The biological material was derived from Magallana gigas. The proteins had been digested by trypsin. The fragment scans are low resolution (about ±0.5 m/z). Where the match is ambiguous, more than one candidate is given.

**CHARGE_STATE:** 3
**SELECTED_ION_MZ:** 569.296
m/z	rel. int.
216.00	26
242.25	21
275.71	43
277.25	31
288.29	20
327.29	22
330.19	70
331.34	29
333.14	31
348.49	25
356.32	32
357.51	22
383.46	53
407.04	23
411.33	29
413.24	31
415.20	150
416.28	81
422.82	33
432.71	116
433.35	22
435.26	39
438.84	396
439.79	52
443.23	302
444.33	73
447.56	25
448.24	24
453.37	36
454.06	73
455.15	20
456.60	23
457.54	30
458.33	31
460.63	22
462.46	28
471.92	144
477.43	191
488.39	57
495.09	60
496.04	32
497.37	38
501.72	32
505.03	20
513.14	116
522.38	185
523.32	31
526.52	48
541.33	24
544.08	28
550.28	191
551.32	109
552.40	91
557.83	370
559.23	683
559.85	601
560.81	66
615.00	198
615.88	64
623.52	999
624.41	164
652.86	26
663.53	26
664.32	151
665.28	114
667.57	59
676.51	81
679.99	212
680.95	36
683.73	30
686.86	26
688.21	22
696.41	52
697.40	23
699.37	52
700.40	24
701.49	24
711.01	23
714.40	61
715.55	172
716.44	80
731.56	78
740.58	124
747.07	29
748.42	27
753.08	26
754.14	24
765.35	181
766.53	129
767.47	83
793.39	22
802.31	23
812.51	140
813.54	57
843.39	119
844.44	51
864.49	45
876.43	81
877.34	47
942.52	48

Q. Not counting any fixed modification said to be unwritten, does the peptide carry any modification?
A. The answer is no.

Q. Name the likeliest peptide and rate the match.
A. EFALQKLPNDPMFR (prob. 0.99)

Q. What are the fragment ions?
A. 550.28 y4 | 876.43 y7 | 438.84 y7++ | 559.23 y9++ | 623.52 y10++ | 679.99 y11++ | 715.55 y12++ | 477.43 y12+++ | 277.25 b2 | 443.23 b4-H2O | 812.51 b7-H2O | 444.33 b4-H2O M+1 | 813.54 b7-H2O M+1 | 877.34 y7 M+1

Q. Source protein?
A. Citrate synthase (A0A8W8MWR9), residues 364 to 377 (other genes whose proteins hold it: 4).

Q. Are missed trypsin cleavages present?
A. Missed after K6; count 1.